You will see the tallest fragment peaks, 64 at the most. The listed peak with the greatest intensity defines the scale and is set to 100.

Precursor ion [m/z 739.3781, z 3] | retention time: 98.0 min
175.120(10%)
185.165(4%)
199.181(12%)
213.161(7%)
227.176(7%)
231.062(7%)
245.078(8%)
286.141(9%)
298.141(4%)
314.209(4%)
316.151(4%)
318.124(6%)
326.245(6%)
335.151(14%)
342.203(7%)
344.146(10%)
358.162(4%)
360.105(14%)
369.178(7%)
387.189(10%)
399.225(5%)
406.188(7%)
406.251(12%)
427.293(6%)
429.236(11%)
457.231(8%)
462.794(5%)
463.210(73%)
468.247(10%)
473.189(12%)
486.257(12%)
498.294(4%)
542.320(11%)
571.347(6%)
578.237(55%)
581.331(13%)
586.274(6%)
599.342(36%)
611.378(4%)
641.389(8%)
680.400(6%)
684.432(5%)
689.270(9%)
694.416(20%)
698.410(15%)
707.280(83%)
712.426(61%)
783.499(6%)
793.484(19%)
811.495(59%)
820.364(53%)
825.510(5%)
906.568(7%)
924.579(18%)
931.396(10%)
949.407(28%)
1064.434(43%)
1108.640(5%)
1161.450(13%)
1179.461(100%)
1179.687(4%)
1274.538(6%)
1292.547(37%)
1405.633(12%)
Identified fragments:
- y1, 175.120
- y2, 335.151
- y3, 406.188
- y4, 463.210
- y5, 578.237
- y6, 707.280
- y7, 820.364
- y8, 949.407
- y9, 1064.434
- y10, 1179.461
- y11, 1292.547
- y12, 1405.633
- b2, 286.141
- b3, 387.189
- b4, 486.257
- b5, 599.342
- b6, 712.426
- b7, 811.495
- b7++, 406.251
- b8, 924.579
- b8++, 462.794
- y2-NH3, 318.124
- y6-H2O, 689.270
- y8-H2O, 931.396
- y10-H2O, 1161.450
- y11-H2O, 1274.538
- b3-H2O, 369.178
- b4-H2O, 468.247
- b5-H2O, 581.331
- b6-H2O, 694.416
- b7-H2O, 793.484
- b8-H2O, 906.568
- a5, 571.347
- a6, 684.432
- a7, 783.499
- int. VL-CO, 185.165
- int. LI-CO, 199.181
- int. VL, 213.161
- int. LI, 227.176
- int. DD, 231.062
- int. DE, 245.078
- int. DTV-H2O, 298.141
- int. TVL, 314.209
- int. DTV, 316.151
- int. VLI, 326.245
- int. LID, 342.203
- int. IDD, 344.146
- int. DEL, 358.162
- int. DDE, 360.105
- int. TVLI, 427.293
- int. DTVL, 429.236
- int. LIDD, 457.231
- int. IDDE, 473.189
Leading candidate: K[Acetyl]DTVLIVLIDDELEDGAC[Carbamidomethyl]R (confidence 0.70); alternatively [Acetyl]-KDTVLIVLIDDELEDGAC[Carbamidomethyl]R (confidence 0.25)
Same sequence; the site is what is uncertain.
Source protein: Cell division control protein 48 (CDC48, P25694)
Organism: Saccharomyces cerevisiae

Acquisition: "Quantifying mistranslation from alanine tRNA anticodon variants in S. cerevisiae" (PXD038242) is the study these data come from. This sample is of Saccharomyces cerevisiae origin. Sample conditions: material: cells; medium: medium lacking leucine and uracil. The protease used was trypsin. Fragment spectra were generated by HCD and measured on Orbitrap Eclipse.